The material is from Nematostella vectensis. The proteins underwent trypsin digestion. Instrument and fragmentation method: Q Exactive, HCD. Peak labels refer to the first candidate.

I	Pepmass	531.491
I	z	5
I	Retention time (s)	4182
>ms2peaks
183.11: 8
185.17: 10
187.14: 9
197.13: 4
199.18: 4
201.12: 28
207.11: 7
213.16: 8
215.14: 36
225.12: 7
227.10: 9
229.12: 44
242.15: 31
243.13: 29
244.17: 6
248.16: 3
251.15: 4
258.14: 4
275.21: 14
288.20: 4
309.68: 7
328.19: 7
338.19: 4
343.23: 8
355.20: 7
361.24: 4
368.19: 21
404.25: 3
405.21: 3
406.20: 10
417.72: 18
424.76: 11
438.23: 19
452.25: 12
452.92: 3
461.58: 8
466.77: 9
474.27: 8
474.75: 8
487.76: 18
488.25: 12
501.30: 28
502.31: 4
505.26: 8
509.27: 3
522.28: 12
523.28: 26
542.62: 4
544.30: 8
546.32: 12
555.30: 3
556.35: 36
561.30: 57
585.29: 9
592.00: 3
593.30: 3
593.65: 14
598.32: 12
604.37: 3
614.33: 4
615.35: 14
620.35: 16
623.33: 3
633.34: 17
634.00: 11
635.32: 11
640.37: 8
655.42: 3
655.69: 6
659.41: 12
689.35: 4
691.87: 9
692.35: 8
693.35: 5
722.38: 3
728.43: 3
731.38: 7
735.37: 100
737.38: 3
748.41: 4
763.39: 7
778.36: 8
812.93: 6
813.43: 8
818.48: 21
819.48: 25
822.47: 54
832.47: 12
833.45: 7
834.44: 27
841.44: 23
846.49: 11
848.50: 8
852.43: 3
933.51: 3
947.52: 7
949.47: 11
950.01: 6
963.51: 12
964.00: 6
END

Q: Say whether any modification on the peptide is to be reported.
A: No, none.

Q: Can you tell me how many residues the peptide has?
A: Residues: 25.

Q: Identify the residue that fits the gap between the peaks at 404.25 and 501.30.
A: Difference 97.05, in line with proline (P) (residue mass 97.05).

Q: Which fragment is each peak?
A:
242.15 y4-H2O++
251.15 y4++
275.21 y2
309.68 b6++
338.19 b7++
355.20 int. PEK
404.25 y3
438.23 b9++
461.58 b14+++
487.76 b10++
501.30 y4
544.30 b11++
561.30 b17+++
593.65 b18+++
598.32 y5-NH3
614.33 b13-H2O++
615.35 y5
623.33 b13++
691.87 b14++
728.43 y6
748.41 b15++
812.93 b16++
813.43 b16++ isotope
841.44 b17++
963.51 b19++

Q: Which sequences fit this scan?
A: RPGGIHGAEVLGTHLEGPFINPEKK
ID confidence: firm
Other contenders: n/a

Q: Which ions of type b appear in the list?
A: b6, b7, b9, b10, b11, b13, b14, b15, b16, b17, b18 and b19.

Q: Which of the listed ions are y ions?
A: y2, y3, y4, y5 and y6.